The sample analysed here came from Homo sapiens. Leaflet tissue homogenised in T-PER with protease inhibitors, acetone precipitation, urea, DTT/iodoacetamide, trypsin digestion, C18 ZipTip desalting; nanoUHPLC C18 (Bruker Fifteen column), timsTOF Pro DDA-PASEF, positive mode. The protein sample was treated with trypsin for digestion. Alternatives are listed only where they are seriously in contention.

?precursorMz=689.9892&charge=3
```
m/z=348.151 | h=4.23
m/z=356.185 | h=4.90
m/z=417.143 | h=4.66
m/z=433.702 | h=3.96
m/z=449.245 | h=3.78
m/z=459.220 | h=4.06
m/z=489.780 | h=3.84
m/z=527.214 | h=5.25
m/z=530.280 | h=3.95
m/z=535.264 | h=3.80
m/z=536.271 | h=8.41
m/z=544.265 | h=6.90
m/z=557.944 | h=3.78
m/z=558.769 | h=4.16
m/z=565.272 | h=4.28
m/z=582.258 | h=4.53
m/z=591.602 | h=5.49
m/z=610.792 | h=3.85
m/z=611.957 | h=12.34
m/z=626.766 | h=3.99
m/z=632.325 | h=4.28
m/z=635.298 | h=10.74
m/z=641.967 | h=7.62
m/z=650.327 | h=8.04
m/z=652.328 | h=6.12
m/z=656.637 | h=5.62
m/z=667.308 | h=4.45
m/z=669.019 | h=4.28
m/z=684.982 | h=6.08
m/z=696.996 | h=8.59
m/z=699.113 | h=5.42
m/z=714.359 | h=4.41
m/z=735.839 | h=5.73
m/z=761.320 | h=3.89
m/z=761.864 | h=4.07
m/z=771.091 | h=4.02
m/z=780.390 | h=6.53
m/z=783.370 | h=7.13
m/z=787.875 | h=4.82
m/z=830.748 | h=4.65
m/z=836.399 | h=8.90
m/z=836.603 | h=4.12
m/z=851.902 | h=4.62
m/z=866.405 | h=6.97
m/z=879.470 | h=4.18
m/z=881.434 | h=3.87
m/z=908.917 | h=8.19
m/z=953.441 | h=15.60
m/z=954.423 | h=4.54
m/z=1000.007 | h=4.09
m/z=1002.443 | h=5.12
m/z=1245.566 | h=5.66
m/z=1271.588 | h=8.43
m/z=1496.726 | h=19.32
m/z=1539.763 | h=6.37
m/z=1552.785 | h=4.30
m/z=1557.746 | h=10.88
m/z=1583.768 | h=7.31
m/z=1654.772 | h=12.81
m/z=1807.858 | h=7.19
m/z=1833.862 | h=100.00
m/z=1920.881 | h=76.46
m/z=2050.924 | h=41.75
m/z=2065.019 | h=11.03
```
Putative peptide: FSYSSGHVHLSSENKFQN - almost certain, 99%
Mods: none
Precursor error: +0.6 ppm
Bonds covered: 9 of 17
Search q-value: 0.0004
Protein match: Complement C5 (C5, P01031)
Residues whose order the peaks leave open: Y3-S4, G6-H9, S12-E13, N14-F16, Q17-N18
Matched peaks:
y7++ 433.702
int(SENK) 459.220
y16+++ 611.957
y5 650.327
y14-H2O++ 783.370
y7 866.405
y16-NH3++ 908.917
y8 953.441
b9 1002.443
b12-H2O 1271.588
y13 1496.726
y14 1583.768
b16 1807.858
y16 1833.862
y17 1920.881